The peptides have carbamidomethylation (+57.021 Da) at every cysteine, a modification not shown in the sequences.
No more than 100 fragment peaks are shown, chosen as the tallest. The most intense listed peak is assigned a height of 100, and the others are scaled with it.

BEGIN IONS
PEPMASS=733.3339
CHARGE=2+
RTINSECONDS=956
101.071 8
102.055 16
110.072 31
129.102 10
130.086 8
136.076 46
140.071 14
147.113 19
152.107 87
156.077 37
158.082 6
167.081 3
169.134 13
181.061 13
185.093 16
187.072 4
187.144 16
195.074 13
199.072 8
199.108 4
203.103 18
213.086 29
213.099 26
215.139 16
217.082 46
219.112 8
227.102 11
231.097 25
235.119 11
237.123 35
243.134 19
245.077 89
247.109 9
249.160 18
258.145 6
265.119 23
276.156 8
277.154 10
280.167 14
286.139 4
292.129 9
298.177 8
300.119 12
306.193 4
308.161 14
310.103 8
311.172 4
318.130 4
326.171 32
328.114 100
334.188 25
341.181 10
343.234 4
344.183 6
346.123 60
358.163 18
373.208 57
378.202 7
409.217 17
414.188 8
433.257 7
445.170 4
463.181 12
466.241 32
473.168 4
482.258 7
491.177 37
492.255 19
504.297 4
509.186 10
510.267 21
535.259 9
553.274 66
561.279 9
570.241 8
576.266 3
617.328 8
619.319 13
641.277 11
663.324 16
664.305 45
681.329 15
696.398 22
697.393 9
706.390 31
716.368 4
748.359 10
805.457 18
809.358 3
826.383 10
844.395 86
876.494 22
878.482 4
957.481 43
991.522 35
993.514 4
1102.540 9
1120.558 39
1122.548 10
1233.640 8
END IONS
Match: DETYLYQSGK(+68.03)GH, 90%
PTMs: crotonylation on K10 | Chemical formula: C65H92N16O23 | Precursor mass error: +0.8 ppm | Bond coverage: 10 of 11 | Protein match: Peptide chain release factor 3 (prfC, P0A7I6) | Protein positions: 188-199 | Organism: Escherichia coli | Neutral mass: 1464.653 Da | Cleavage: one end was not made by the enzyme
Ions assigned:
- imm. Q, 101.071
- imm. E, 102.055
- imm. H, 110.072
- imm. Y, 136.076
- y1, 156.077
- int. ET-CO, 203.103
- int. ET-H2O, 213.086
- y2, 213.099
- a2, 217.082
- int. ET, 231.097
- int. TY-CO, 237.123
- b2, 245.077
- int. TY-H2O, 247.109
- int. YL-CO, 249.160
- int. TY, 265.119
- int. YL, 277.154
- int. YQ, 292.129
- int. GK(+68.03)G, 311.172
- a3, 318.130
- b3-H2O, 328.114
- int. SGK(+68.03), 341.181
- b3, 346.123
- int. TYL, 378.202
- y3, 409.217
- y7-NH3 2+, 414.188
- y4, 466.241
- b4-H2O, 491.177
- b4, 509.186
- y5-H2O, 535.259
- y5, 553.274
- y6-H2O, 663.324
- y6-NH3, 664.305
- y6, 681.329
- y7-H2O, 826.383
- y7, 844.395
- y8, 957.481
- y9-H2O, 1102.540
- y9, 1120.558

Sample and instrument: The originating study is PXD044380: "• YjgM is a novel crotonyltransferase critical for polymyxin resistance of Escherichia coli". The sample was sourced from Escherichia coli. Sample details: material: whole-cell protein; genotype: wild type; extract: crotonyl-lysine peptide enrichment. For digestion, trypsin was used. Acquired on Q Exactive with HCD.